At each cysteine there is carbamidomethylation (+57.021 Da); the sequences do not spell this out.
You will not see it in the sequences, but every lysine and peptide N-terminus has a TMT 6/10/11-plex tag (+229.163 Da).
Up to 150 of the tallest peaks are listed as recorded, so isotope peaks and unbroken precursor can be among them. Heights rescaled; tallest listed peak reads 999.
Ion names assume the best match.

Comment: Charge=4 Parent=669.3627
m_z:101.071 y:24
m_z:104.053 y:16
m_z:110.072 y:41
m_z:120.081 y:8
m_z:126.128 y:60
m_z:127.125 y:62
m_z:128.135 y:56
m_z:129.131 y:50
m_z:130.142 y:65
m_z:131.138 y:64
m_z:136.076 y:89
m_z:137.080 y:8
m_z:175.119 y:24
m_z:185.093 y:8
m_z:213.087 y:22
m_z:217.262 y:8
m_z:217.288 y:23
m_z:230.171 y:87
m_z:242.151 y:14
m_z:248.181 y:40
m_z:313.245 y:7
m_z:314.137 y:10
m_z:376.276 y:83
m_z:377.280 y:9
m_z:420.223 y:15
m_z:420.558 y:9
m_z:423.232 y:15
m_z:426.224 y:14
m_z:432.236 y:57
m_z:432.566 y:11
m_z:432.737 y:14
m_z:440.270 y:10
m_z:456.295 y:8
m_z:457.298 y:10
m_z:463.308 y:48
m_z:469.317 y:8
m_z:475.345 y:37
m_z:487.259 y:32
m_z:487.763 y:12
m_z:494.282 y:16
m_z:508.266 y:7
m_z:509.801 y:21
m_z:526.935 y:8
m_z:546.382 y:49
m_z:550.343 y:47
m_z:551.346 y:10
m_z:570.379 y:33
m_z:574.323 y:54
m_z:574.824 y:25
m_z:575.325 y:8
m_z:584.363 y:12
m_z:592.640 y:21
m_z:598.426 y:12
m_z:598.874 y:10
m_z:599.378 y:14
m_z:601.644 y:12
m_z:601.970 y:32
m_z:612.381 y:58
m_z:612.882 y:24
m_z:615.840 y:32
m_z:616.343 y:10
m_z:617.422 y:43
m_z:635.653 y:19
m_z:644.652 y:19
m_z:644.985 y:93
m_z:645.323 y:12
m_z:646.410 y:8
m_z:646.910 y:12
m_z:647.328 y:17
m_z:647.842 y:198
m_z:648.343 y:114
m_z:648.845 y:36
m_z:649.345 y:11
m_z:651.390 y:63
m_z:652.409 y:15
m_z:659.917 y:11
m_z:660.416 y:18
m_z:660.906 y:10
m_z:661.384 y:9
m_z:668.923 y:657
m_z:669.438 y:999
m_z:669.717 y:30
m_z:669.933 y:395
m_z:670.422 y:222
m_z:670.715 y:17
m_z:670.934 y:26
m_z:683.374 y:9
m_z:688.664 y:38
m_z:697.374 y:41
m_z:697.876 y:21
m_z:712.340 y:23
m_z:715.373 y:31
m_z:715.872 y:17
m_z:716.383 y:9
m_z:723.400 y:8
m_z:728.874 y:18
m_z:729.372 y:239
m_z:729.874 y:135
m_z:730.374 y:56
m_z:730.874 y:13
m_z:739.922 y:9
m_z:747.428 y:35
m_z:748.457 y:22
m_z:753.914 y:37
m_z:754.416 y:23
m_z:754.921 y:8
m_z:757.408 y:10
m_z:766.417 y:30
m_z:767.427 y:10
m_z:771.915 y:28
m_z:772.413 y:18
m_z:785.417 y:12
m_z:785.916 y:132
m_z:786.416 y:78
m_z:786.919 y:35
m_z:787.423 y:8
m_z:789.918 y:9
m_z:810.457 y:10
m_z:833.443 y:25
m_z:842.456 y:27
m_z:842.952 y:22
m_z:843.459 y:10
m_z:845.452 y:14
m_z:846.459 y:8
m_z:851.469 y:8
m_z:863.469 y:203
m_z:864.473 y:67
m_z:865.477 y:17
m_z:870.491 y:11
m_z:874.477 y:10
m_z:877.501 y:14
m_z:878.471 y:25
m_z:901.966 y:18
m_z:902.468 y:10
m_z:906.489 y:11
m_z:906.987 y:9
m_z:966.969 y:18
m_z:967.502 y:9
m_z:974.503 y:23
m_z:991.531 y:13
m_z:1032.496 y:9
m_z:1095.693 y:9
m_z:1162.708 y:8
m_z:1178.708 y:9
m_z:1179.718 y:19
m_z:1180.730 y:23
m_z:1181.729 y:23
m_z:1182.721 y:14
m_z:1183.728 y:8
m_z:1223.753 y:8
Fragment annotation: 101.071 -> imm. Q, 104.053 -> imm. M, 126.128 -> reporter ion, 127.125 -> reporter ion, 128.135 -> reporter ion, 129.131 -> reporter ion, 130.142 -> reporter ion, 131.138 -> reporter ion, 136.076 -> imm. Y, 137.080 -> imm. Y 13C, 185.093 -> internal PD-CO, 213.087 -> internal PD, 230.171 -> whole tag, 242.151 -> internal IQ, 314.137 -> internal PDT, 376.276 -> y_1+, 377.280 -> y_1+ 13C, 423.232 -> y_6-H2O++, 432.236 -> y_6++, 432.737 -> y_6++ 13C, 463.308 -> y_2+, 487.259 -> y_7-H2O++, 487.763 -> y_7-H2O++ 13C, 509.801 -> b_6++, 550.343 -> y_3+, 551.346 -> y_3+ 13C, 574.323 -> b_7++, 574.824 -> b_7++ 13C, 575.325 -> b_7++ 13C2, 647.842 -> b_8++, 648.343 -> b_8++ 13C, 648.845 -> b_8++ 13C2, 649.345 -> b_8++ 13C3, 651.390 -> y_4+, 729.372 -> b_9++, 729.874 -> b_9++ 13C, 730.374 -> b_9++ 13C2, 730.874 -> b_9++ 13C3, 766.417 -> y_5+, 767.427 -> y_5+ 13C, 785.916 -> b_10++, 786.416 -> b_10++ 13C, 786.919 -> b_10++ 13C2, 787.423 -> b_10++ 13C3, 842.456 -> b_11++, 842.952 -> b_11++ 13C, 843.459 -> b_11++ 13C2, 845.452 -> y_6-H2O+, 846.459 -> y_6-H2O+ 13C, 863.469 -> y_6+, 864.473 -> y_6+ 13C, 865.477 -> y_6+ 13C2, 906.489 -> b_12++, 906.987 -> b_12++ 13C, 974.503 -> y_7-NH3+, 991.531 -> y_7+
ID: KGGETSEM[Oxidation]YLIQPDTSSK
Confidence in the match: confident, 99%
Modifications: oxidation on M8
Molecular formula: C107[13C]12H195N24[15N]3O39S
Theoretical neutral mass: 2673.4140 Da
Precursor error: +2.9 ppm
Backbone bonds with an ion: 12 of 17
Protein match: Fibrinogen beta chain (Fgb, P14480)
Taxon: Rattus norvegicus
Precursor neutral mass: 2673.422 Da

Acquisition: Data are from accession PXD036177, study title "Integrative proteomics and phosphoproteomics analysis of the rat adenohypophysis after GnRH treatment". Sample origin: Rattus norvegicus. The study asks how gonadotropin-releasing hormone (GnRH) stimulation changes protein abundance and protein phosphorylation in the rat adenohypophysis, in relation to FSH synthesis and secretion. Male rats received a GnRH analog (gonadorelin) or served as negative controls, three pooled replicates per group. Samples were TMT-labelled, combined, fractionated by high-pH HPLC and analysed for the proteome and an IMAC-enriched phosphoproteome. Conditions of this sample: material: adenohypophysis; multiplexed conditions: negative control and GnRH (gonadorelin) treated. Digested with trypsin. Instrument: Q Exactive HF, HCD.